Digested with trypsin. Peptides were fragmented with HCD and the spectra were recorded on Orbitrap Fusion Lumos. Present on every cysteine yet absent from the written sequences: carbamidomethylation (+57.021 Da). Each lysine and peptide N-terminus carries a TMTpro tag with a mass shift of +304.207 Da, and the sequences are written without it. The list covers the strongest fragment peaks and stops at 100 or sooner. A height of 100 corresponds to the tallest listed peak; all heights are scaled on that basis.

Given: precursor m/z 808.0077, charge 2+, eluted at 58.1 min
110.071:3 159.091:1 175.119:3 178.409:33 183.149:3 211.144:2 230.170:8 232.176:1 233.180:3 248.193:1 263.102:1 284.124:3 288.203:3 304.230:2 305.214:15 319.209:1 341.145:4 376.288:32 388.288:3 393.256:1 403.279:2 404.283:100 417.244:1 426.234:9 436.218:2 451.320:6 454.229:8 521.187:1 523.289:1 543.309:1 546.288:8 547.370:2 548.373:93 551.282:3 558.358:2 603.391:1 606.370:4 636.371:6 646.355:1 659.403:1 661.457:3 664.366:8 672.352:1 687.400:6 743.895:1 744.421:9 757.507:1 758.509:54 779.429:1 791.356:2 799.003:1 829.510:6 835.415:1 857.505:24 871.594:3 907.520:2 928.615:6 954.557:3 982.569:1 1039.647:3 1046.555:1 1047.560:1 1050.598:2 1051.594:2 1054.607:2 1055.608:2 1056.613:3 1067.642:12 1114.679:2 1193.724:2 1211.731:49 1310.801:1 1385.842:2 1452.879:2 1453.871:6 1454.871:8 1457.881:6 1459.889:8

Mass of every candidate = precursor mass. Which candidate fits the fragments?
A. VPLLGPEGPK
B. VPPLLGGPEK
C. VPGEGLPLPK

VPGEGLPLPK, listed as C.

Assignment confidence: 99%
Fragment ions:
451.32: y1
548.37: y2
661.46: y3
758.51: y4
871.59: y5
928.62: y6
1114.68: y8
1211.73: y9
606.37: y9++
404.28: b1
558.36: b3
687.40: b4
744.42: b5
857.51: b6
954.56: b7
1067.64: b8
1039.65: y7-H2O
1193.72: y9-H2O
376.29: a1
659.40: a4
829.51: a6
799.00: precursor-H2O++
183.15: int(LP-CO)
211.14: int(LP)
284.12: int(PGE)
341.15: int(PGEG)
454.23: int(PGEGL)
551.28: int(PGEGLP)
305.21: whole tag